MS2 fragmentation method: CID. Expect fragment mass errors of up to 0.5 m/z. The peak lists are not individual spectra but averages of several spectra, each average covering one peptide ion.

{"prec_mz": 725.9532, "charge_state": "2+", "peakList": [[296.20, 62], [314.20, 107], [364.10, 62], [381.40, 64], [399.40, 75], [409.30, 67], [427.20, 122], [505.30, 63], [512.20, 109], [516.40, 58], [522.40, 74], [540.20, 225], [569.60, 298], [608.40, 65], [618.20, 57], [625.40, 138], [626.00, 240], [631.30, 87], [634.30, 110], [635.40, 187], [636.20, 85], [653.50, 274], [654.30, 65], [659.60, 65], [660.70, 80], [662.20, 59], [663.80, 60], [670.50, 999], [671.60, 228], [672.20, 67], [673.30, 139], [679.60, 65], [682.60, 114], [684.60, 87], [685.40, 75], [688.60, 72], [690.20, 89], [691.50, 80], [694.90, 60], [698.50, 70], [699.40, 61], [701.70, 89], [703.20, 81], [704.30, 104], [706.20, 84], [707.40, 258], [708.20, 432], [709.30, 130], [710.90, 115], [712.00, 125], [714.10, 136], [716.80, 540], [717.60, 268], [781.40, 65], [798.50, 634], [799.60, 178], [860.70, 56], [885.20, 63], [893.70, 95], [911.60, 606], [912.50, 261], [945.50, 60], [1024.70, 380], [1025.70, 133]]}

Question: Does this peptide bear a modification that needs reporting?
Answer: No, there is none to report.

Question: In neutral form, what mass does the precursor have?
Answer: It is 1449.892 Da, since (m/z − 1.00728) × 2 gives that value.

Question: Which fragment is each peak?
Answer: 670.50 is y6; 798.50 is y7; 911.60 is y8; 1024.70 is y9; 569.60 is y10 2+; 682.60 is y12 2+; 314.20 is b3; 427.20 is b4; 540.20 is b5; 296.20 is b3-H2O; 409.30 is b4-H2O; 522.40 is b5-H2O; 635.40 is b6-H2O; 716.80 is precursor-H2O 2+; 671.60 is y6 M+1; 799.60 is y7 M+1; 912.50 is y8 M+1; 1025.70 is y9 M+1

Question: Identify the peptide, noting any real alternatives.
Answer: SPEILLKPLVVSR
ID confidence: firm

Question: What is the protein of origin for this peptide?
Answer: Actin-related protein 2/3 complex subunit 4 (arc4, Q92352), residues 43 to 55.

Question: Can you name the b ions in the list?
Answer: b3, b4 and b5.

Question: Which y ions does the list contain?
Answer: y6, y7, y8, y9, y10 and y12.